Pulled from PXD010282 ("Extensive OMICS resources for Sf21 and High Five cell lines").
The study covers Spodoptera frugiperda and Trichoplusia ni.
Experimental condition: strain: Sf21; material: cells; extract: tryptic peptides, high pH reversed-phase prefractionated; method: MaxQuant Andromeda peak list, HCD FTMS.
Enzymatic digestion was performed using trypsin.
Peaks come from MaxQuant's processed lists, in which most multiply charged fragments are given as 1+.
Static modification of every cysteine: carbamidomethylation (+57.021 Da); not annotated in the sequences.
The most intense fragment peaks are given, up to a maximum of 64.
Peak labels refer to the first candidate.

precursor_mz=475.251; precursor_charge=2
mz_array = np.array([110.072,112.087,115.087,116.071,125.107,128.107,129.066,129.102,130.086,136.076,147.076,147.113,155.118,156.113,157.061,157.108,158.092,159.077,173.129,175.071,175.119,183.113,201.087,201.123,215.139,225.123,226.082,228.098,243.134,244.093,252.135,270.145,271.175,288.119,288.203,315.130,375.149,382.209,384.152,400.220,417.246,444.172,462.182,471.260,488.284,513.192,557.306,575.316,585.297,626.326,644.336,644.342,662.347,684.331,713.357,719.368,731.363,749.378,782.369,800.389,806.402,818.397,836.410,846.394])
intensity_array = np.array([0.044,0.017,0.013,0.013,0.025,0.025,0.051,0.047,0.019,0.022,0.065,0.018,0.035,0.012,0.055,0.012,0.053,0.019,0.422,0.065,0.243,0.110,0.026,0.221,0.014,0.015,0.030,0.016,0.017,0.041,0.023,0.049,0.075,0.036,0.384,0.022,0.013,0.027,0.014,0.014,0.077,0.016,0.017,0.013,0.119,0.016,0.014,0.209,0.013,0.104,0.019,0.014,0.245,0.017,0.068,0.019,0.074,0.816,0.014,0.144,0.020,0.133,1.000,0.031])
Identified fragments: y1 = 175.119; y2 = 288.203; y3 = 417.246; y4 = 488.284; y5 = 575.316; y6 = 662.347; y7 = 749.378; y8 = 836.410; b2 = 201.123; y1-18 = 157.108; y1-17 = 158.092; y2-17 = 271.175; y3-17 = 400.220; y4-17 = 471.260; y5-18 = 557.306; y6-18 = 644.336; y7-18 = 731.363; y8-18 = 818.397; b2-18 = 183.113; b3-18 = 270.145; a2 = 173.129; internal SS-28 = 147.076; internal SS-18 = 157.061; internal SA = 159.077; internal SS = 175.071; internal AE = 201.087; internal EL-28 = 215.139; internal EL-18 = 225.123; internal EL = 243.134; internal SAE = 288.119; internal SSAE = 375.149; imm. R-17 = 112.087
Possible peptides: {"ISSSSAELR": 0.99}
PTMs: none
Chemical formula: C38H68N12O16
Calculated mass: 948.4876 Da
Matched intensity: 82%
Bonds covered: 8 of 8
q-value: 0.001
Neutral mass: 948.487 Da